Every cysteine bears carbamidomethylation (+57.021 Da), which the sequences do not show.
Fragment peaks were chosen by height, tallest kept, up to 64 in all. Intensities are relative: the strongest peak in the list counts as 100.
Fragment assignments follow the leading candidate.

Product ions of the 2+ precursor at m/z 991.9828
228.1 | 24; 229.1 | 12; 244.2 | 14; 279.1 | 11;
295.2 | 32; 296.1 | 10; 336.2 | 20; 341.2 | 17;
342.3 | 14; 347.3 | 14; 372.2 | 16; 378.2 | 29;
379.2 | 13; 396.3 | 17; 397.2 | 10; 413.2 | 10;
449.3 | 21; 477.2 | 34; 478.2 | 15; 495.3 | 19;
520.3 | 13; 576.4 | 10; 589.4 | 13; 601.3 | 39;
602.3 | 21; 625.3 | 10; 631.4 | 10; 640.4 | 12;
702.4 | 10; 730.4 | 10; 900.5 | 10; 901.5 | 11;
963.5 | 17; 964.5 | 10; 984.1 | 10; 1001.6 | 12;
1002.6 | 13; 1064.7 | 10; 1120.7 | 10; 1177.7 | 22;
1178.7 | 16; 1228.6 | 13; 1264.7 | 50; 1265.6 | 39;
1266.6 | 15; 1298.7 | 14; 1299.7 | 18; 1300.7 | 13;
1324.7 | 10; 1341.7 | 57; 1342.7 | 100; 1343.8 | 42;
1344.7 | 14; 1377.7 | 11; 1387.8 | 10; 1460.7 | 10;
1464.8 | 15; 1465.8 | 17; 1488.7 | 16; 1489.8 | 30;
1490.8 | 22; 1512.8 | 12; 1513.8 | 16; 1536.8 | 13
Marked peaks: {"601.3": "y5", "730.4": "y6", "900.5": "y8", "1001.6": "y9", "1341.7": "y13", "1488.7": "y14", "295.2": "b2", "396.3": "b3", "495.3": "b4", "372.2": "y3-NH3", "1324.7": "y13-NH3", "378.2": "b3-H2O", "477.2": "b4-H2O"}
Candidate: M[+15.9949]FTVFPGSVTGIEPDNQK
Est. probability: 0.90
PTMs: oxidation on M1
Chemical formula: C88H135N21O29S
Calculated mass: 1981.9455 Da
Mass error: +2.8 ppm
Matched intensity: 25%
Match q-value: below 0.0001
Protein: Short-chain dehydrogenase/reductase SDR (Nmar_1043, A9A3K7)
Position in protein: 544-561
Precursor neutral mass: 1981.951 Da

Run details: Derived from Nitrosopumilus maritimus SCM1. Mid-exponential cells; proteins extracted by modified bead-beating method, trypsin digested; LC-MS/MS on Dionex nanoLC coupled to Thermo Orbitrap Fusion. The sample: strain: SCM1; material: whole cells; medium: trace metal clean medium with 1 mM ammonia. Proteins were proteolysed with trypsin. Analysis was carried out on Orbitrap Fusion. Fragment masses are of low resolution, good to about 0.5 m/z.